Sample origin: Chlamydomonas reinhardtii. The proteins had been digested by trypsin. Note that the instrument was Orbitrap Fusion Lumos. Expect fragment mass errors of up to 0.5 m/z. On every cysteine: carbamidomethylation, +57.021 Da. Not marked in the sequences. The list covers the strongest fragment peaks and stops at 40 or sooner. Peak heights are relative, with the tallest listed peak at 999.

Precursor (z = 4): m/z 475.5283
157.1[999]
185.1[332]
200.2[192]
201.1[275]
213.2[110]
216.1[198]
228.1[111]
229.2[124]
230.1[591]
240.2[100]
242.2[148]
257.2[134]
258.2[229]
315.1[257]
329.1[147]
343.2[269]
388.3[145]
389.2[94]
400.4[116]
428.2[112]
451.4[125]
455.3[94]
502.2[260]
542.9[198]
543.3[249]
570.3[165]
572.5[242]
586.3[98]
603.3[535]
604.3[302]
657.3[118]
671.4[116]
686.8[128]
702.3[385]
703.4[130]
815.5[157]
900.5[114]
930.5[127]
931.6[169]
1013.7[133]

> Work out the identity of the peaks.
388.3 (y3 +LQK), 502.2 (y4 +N), 603.3 (y5 +T), 702.3 (y6 +V), 815.5 (y7 +L), 930.5 (y8 +D), 686.8 (y12^2+), 572.5 (y15^3+ +DNI), 185.1 (b2 +AI), 542.9 (b10^2+), 257.2 (y2-18), 586.3 (y5-17), 157.1 (a2), 703.4 (y6 isotope)

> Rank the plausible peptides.
AIDNIKVSKDLVTNLQK (near certain, 99%)